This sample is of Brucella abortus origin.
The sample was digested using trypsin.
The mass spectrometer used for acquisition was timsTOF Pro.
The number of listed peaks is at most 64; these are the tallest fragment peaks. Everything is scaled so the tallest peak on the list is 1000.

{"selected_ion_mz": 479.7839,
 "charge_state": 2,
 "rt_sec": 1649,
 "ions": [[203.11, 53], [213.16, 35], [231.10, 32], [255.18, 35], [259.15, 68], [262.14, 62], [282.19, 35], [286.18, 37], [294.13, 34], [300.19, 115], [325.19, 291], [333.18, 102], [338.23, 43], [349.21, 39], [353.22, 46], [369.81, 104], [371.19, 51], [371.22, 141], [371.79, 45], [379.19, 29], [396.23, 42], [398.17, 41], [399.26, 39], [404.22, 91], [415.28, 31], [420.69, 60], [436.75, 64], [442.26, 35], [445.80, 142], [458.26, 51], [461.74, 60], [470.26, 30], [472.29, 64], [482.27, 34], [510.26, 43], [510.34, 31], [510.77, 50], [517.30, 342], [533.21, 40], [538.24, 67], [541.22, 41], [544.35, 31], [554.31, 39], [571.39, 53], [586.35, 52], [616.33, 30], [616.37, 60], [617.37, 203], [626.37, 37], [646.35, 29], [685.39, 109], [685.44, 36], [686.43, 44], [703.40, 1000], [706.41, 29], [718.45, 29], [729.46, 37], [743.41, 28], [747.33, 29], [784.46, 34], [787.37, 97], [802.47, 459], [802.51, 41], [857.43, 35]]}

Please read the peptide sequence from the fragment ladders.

The precursor at m/z 479.7839 with charge 2+ has a neutral mass of 957.553 Da.

The y ladder begins at 19.018 (water plus a proton) and is read from the C-terminus:
y2 262.14: +243.12 = perhaps D + K, or R + S (order unknown)
y3 333.18: +71.04 = A
y4 404.22: +71.04 = A
y5 517.30: +113.08 = L/I
y6 616.37: +99.07 = V
y7 703.40: +87.03 = S
y8 802.47: +99.07 = V
The whole peptide (MH+) lies 156.09 above the last y ion, matching perhaps R, or G + V (order unknown)

What the steps support is [156.09]VSVLAA[243.12]; they leave the rest open. Each L may be isoleucine.

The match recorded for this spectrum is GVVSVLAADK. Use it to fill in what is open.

- GV: calculated 156.090, observed 156.09
- DK: calculated 243.122, observed 243.12
Its calculated mass is 957.549 Da, and the precursor gives 957.553.

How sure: 99%
Fragment assignments:
259.15: y5 2+
262.14: y2
286.18: int. VVS
325.19: b4-H2O
333.18: y3
371.19: int. LAAD
399.26: int. VSVL
404.22: y4
442.26: b5
517.30: y5
616.37: y6
685.39: y7-H2O
703.40: y7
784.46: y8-H2O
802.47: y8